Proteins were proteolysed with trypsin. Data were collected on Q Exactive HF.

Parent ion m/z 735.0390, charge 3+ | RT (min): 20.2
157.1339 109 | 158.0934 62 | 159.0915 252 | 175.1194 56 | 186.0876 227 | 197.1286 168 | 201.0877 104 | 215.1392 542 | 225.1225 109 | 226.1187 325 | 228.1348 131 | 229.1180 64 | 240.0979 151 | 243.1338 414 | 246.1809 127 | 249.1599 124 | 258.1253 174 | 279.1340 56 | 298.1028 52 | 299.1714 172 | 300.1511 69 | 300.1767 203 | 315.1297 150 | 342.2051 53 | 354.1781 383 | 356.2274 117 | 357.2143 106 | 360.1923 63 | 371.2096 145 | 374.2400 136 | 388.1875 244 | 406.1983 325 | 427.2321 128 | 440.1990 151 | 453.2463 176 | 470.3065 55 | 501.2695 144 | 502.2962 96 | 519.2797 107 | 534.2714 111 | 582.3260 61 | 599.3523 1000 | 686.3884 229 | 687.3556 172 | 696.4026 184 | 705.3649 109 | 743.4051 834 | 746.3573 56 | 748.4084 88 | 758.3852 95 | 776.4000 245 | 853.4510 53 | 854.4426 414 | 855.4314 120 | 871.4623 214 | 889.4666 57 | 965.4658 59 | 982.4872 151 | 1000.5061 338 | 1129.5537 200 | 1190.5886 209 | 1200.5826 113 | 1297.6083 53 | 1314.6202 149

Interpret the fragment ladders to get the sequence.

Precursor m/z 735.0390, charge 3+, neutral mass 2202.095 Da.

y ions in order from the C-terminus, measured from water plus a proton (19.018):
y2 246.1809: +227.1631 = a gap that may be K + V (this step gives no order)
y3 374.2400: +128.0591 = Q
y4 502.2962: +128.0562 = Q
y5 599.3523: +97.0561 = P
y6 686.3884: +87.0361 = S
y7 743.4051: +57.0167 = G
y8 871.4623: +128.0572 = Q
y9 1000.5061: +129.0438 = E
y10 1129.5537: +129.0476 = E
y11 1200.5826: +71.0289 = A
y12 1314.6202: +114.0376 = N
From the last y ion to the whole peptide (MH+): 888.48 = an unresolved gap

b ladder, starting at 1.007 for a proton, read from the N-terminus:
b2 243.1338: +242.1265 = a gap that may be E + L/I, or K + N (this step gives no order)
b3 406.1983: +163.0645 = Y
b4 519.2797: +113.0814 = L/I
b5 705.3649: +186.0852 = W
b6 776.4000: +71.0351 = A
b7 889.4666: +113.0666 = L/I

Reading, N- to C-terminus: {242.1265}YLWALNAEEQGSPQQ{227.1631} (unresolved stretches are given as masses). L stands for leucine or isoleucine, which have the same mass.

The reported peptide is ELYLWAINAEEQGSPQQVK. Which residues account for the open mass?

- EL: calculated 242.127, observed 242.1265
- VK: calculated 227.163, observed 227.1631
Its calculated mass is 2202.096 Da, and the precursor gives 2202.095.

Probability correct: 0.99
Ion assignments: y2 at 246.1809, y3 at 374.2400, y4 at 502.2962, y5 at 599.3523, y5^2 at 300.1767, y6 at 686.3884, y7 at 743.4051, y8 at 871.4623, y9 at 1000.5061, y10 at 1129.5537, y11 at 1200.5826, y12 at 1314.6202, b2 at 243.1338, b3 at 406.1983, b4 at 519.2797, b5 at 705.3649, b6 at 776.4000, b7 at 889.4666, y3-H2O at 356.2274, y3-NH3 at 357.2143, y5-NH3 at 582.3260, y8-H2O at 853.4510, y8-NH3 at 854.4426, y8-H2O^2 at 427.2321, y9-H2O at 982.4872, y12-NH3 at 1297.6083, b2-H2O at 225.1225, b3-H2O at 388.1875, b4-H2O at 501.2695, b5-H2O at 687.3556, b6-H2O at 758.3852, a2 at 215.1392, int NA-CO at 158.0934, int NA at 186.0876, int AE at 201.0877, int PQ at 226.1187, int IN at 228.1348, int WA at 258.1253, int AIN at 299.1714, int NAE at 315.1297, int PQQ at 354.1781, int LWA at 371.2096, int PQQV at 453.2463, int YLWA at 534.2714, imm W at 159.0915